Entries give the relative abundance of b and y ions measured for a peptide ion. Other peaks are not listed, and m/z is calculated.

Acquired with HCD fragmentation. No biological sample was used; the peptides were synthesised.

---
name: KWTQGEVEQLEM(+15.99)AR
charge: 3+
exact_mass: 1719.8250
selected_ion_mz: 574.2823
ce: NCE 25
mz: [175.119, 246.156, 261.621, 272.648, 301.158, 315.182, 318.163, 365.680, 382.192, 393.191, 415.214, 416.229, 446.713, 479.735, 496.247, 522.234, 543.764, 544.288, 589.280, 600.306, 601.309, 635.318, 653.309, 664.828, 703.833, 730.352, 738.345, 763.377, 796.872, 829.420, 892.419, 958.463, 991.488, 1086.521, 1199.605]
abundance: [8, 13, 4, 1, 1, 6, 15, 14, 16, 22, 8, 6, 7, 18, 5, 100, 15, 16, 2, 7, 10, 72, 1, 1, 1, 64, 1, 45, 1, 49, 18, 21, 3, 16, 1]
label: ["y1", "y2", "y4++", "b4++", "b5++", "b2", "y5++", "b6++", "y6++", "y3", "b7++", "b3", "y7++", "b8++", "y8++", "y4", "b9++", "b4", "y10++", "b10++", "b5", "y5", "y11++", "b11++", "y12++", "b6", "b12++", "y6", "y13++", "b7", "y7", "b8", "y8", "b9", "b10"]

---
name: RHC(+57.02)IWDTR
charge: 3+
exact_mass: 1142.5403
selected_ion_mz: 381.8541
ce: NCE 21
mz: [147.587, 175.119, 227.603, 276.167, 284.145, 289.140, 294.167, 345.682, 377.184, 391.194, 425.697, 434.698, 454.198, 494.227, 567.282, 577.273, 690.357, 753.361, 850.388]
abundance: [7, 3, 36, 88, 19, 5, 21, 2, 13, 42, 6, 43, 48, 1, 35, 100, 12, 1, 5]
label: ["b2++", "y1", "b3++", "y2", "b4++", "y4++", "b2", "y5++", "b5++", "y3", "y6++", "b6++", "b3", "y7++", "b4", "y4", "y5", "b5", "y6"]

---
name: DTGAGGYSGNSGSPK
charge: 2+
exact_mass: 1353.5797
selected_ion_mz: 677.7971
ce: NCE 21
mz: [217.082, 244.166, 274.103, 331.198, 345.140, 388.219, 402.162, 459.183, 475.251, 505.731, 541.249, 569.760, 620.284, 622.247, 646.315, 709.279, 733.348, 896.411, 953.432, 1010.454, 1081.491, 1111.429, 1138.512]
abundance: [16, 31, 26, 7, 52, 6, 25, 26, 4, 6, 15, 79, 7, 29, 33, 13, 77, 32, 46, 100, 11, 13, 17]
label: ["b2", "y2", "b3", "y3", "b4", "y4", "b5", "b6", "y5", "y11++", "y12++", "y13++", "y14++", "b7", "y7", "b8", "y8", "y9", "y10", "y11", "y12", "b13", "y13"]

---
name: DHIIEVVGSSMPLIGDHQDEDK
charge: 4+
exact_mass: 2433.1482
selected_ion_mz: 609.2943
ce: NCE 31
mz: [147.113, 253.093, 262.140, 366.177, 391.182, 403.724, 422.870, 472.191, 479.261, 506.209, 528.733, 585.275, 608.304, 633.802, 699.322, 707.372, 742.838, 771.327, 786.354, 814.865, 863.462, 864.399, 886.354, 943.375, 1056.459, 1169.543, 1266.596]
abundance: [12, 27, 8, 31, 4, 5, 8, 3, 16, 4, 13, 5, 72, 100, 16, 80, 6, 12, 7, 29, 5, 3, 4, 38, 21, 7, 31]
label: ["y1", "b2", "y2", "b3", "y3", "b7++", "y11+++", "y8++", "b4", "y4", "y9++", "y10++", "b5", "y11++", "y12++", "b6", "y13++", "y6", "y14++", "y15++", "b8", "y16++", "y7", "y8", "y9", "y10", "y11"]

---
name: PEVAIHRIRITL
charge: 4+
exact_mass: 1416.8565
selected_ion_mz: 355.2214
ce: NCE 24
mz: [132.102, 227.103, 233.150, 268.489, 303.531, 324.179, 326.171, 341.226, 358.217, 364.905, 386.264, 395.912, 397.208, 397.928, 429.595, 440.942, 454.793, 502.335, 510.292, 511.335, 536.822, 546.854, 596.388, 615.419]
abundance: [6, 16, 2, 1, 8, 1, 19, 4, 6, 5, 9, 3, 20, 5, 36, 1, 100, 1, 1, 24, 1, 44, 5, 3]
label: ["y1", "b2", "y2", "b7+++", "y7+++", "b6++", "b3", "y8+++", "b9+++", "y9+++", "y6++", "b10+++", "b4", "y10+++", "b11+++", "y11+++", "y7++", "y4", "b5", "y8++", "b9++", "y9++", "y10++", "y5"]

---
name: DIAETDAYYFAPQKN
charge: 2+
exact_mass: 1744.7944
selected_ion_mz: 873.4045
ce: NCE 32
mz: [133.061, 229.118, 261.156, 300.155, 389.214, 429.198, 486.267, 530.246, 557.304, 645.273, 704.373, 716.310, 867.436, 879.373, 1030.499, 1042.436, 1101.536, 1189.505, 1216.563, 1317.611, 1446.654, 1517.691]
abundance: [2, 50, 35, 26, 5, 7, 100, 3, 29, 3, 10, 5, 11, 3, 8, 1, 5, 1, 6, 8, 3, 4]
label: ["y1", "b2", "y2", "b3", "y3", "b4", "y4", "b5", "y5", "b6", "y6", "b7", "y7", "b8", "y8", "b9", "y9", "b10", "y10", "y11", "y12", "y13"]

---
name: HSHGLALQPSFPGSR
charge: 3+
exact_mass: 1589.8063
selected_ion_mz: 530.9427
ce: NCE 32
mz: [175.119, 181.582, 208.616, 210.093, 225.098, 262.151, 266.635, 282.150, 302.154, 319.172, 358.696, 362.157, 374.193, 416.225, 419.179, 422.725, 471.251, 514.767, 532.263, 563.294, 588.301, 603.300, 650.326, 683.865, 716.384, 747.378, 844.442, 875.437, 988.521]
abundance: [2, 1, 3, 1, 1, 1, 12, 1, 36, 2, 16, 1, 19, 28, 4, 16, 1, 1, 9, 10, 1, 36, 14, 1, 22, 100, 9, 4, 1]
label: ["y1", "b3++", "y4++", "b4++", "b2", "y2", "b5++", "y5++", "b6++", "y3", "b7++", "b3", "y7++", "y4", "b4", "b8++", "b9++", "b10++", "b5", "y5", "b11++", "b6", "y6", "y13++", "b7", "y7", "b8", "y8", "y9"]

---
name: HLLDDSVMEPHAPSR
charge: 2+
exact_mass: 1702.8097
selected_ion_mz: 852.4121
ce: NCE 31
mz: [175.119, 251.150, 359.204, 364.234, 430.241, 479.261, 567.300, 594.288, 613.285, 637.795, 664.353, 670.799, 681.320, 727.341, 780.389, 783.883, 793.395, 911.429, 924.436, 1023.504, 1040.472, 1110.536, 1225.563, 1274.583, 1340.590, 1345.620, 1453.674, 1566.758]
abundance: [6, 100, 27, 12, 11, 13, 2, 14, 1, 1, 73, 2, 6, 4, 7, 5, 14, 7, 25, 14, 16, 37, 26, 5, 43, 6, 96, 20]
label: ["y1", "b2", "y3", "b3", "y4", "b4", "y5", "b5", "y11++", "b11++", "y6", "y12++", "b6", "y13++", "b7", "y14++", "y7", "b8", "y8", "y9", "b9", "y10", "y11", "b11", "y12", "b12", "y13", "y14"]

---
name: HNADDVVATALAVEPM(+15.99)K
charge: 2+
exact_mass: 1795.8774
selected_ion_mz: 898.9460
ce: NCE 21
mz: [252.109, 294.148, 323.146, 391.201, 438.173, 520.244, 553.200, 619.312, 639.328, 652.269, 690.349, 751.337, 803.433, 822.374, 830.417, 874.470, 923.422, 975.518, 994.459, 1046.555, 1107.543, 1145.623, 1178.580, 1244.692, 1277.648, 1359.719, 1406.691, 1474.746, 1545.783, 1659.826]
abundance: [62, 3, 13, 100, 17, 40, 26, 15, 5, 37, 25, 44, 16, 23, 8, 21, 17, 21, 15, 44, 24, 44, 18, 19, 41, 15, 70, 13, 39, 15]
label: ["b2", "y2", "b3", "y3", "b4", "y4", "b5", "y5", "b13++", "b6", "y6", "b7", "y7", "b8", "y16++", "y8", "b9", "y9", "b10", "y10", "b11", "y11", "b12", "y12", "b13", "y13", "b14", "y14", "y15", "y16"]

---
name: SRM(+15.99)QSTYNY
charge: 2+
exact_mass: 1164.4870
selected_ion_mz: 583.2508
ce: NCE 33
mz: [182.081, 244.140, 260.121, 296.124, 303.637, 354.161, 391.176, 435.692, 459.187, 519.234, 606.266, 707.314, 870.377, 984.420]
abundance: [59, 9, 3, 44, 2, 4, 9, 2, 2, 41, 31, 100, 83, 35]
label: ["y1", "b2", "b4++", "y2", "b5++", "b6++", "b3", "b7++", "y3", "b4", "b5", "b6", "b7", "b8"]